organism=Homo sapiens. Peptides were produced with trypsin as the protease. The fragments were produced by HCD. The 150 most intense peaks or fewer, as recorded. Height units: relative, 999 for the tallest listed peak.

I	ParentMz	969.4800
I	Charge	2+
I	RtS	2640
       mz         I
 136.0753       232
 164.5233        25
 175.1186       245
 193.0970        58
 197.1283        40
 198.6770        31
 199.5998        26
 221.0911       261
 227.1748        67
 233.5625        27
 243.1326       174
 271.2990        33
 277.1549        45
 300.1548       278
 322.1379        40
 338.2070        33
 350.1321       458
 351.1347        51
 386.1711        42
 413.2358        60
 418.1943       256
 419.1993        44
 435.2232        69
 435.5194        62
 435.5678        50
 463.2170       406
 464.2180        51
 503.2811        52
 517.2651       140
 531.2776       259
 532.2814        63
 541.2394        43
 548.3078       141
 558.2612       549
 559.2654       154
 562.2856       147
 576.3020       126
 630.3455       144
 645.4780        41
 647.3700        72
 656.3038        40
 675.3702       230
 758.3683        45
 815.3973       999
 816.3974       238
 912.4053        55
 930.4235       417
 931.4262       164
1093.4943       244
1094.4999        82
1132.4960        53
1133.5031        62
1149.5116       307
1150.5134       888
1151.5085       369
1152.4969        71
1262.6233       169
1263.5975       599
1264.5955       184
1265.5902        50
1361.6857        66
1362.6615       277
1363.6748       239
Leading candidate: YGELIVLGYN[Deamidated]GSLPNGDR
P(correct): 0.99
PTMs: deamidation on N10
Formula: C86H132N22O29
Calculated monoisotopic mass: 1936.9531 Da
Share of listed intensity explained: 79%
Bond coverage: 11 of 17
Species: Homo sapiens
Measured neutral mass: 1936.945 Da
Residues the ladder does not order: Y1-G2, G11-L13, P14-D17
Ion assignments:
* 175.1186 = y1
* 558.2612 = y5
* 815.3973 = y8
* 930.4235 = y9
* 1093.4943 = y10
* 1150.5134 = y11
* 1263.5975 = y12
* 1362.6615 = y13
* 221.0911 = b2
* 350.1321 = b3
* 463.2170 = b4
* 576.3020 = b5
* 675.3702 = b6
* 541.2394 = y5-17
* 912.4053 = y9-18
* 1132.4960 = y11-18
* 193.0970 = a2
* 322.1379 = a3
* 435.2232 = a4
* 548.3078 = a5
* 647.3700 = a6
* 227.1748 = int. LI
* 243.1326 = int. EL
* 300.1548 = int. GEL
* 413.2358 = int. GELI
* 136.0753 = immonium Y
* 351.1347 = b3+i
* 464.2180 = b4+i
* 559.2654 = y5+i
* 816.3974 = y8+i
* 931.4262 = y9+i
* 1094.4999 = y10+i
* 1133.5031 = y11-18+i
* 1151.5085 = y11+i
* 1264.5955 = y12+i
* 1265.5902 = y12+2i
* 1363.6748 = y13+i